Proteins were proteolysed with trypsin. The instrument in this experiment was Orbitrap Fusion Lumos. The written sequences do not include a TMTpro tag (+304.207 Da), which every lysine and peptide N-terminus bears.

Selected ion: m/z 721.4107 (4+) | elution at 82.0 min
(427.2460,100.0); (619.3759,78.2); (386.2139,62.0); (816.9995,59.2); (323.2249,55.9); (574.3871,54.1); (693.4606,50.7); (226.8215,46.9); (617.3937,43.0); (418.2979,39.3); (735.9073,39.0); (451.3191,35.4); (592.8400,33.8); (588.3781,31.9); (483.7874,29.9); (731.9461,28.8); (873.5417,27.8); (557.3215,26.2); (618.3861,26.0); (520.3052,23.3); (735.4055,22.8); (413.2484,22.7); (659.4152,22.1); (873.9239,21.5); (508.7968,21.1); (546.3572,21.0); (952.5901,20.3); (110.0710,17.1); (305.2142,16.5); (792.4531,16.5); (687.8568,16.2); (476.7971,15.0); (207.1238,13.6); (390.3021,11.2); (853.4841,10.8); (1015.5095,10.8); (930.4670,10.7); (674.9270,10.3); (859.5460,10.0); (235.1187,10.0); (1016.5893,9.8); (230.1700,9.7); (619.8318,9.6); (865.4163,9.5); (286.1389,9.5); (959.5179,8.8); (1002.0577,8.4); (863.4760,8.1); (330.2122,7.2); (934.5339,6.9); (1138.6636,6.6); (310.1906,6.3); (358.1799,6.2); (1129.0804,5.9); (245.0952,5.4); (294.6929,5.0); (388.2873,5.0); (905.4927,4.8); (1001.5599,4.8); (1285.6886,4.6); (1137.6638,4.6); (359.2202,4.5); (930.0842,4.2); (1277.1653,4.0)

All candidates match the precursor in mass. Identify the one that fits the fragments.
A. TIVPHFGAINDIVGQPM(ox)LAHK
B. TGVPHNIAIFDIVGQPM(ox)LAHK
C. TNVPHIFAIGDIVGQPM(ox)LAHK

C
b and y ion matches: 8 for A, 8 for B and 15 for C.

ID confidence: confident, 99%
Peak annotations: 427.2460 = b5 2+, 619.3759 = b3, 735.9073 = b11 2+ M+1, 451.3191 = y1, 592.8400 = b8 2+, 588.3781 = y2, 483.7874 = b6 2+, 557.3215 = b7 2+, 520.3052 = b2, 735.4055 = b11 2+, 659.4152 = y3, 508.7968 = y6 2+, 952.5901 = y6-CH4SO, 110.0710 = immonium H, 305.2142 = cleaved tag, 476.7971 = y6-CH4SO 2+, 853.4841 = b5, 1016.5893 = y6, 286.1389 = int(IGD), 330.2122 = y3 2+, 358.1799 = int(PM(ox)L), 294.6929 = y2 2+, 1137.6638 = y8-CH4SO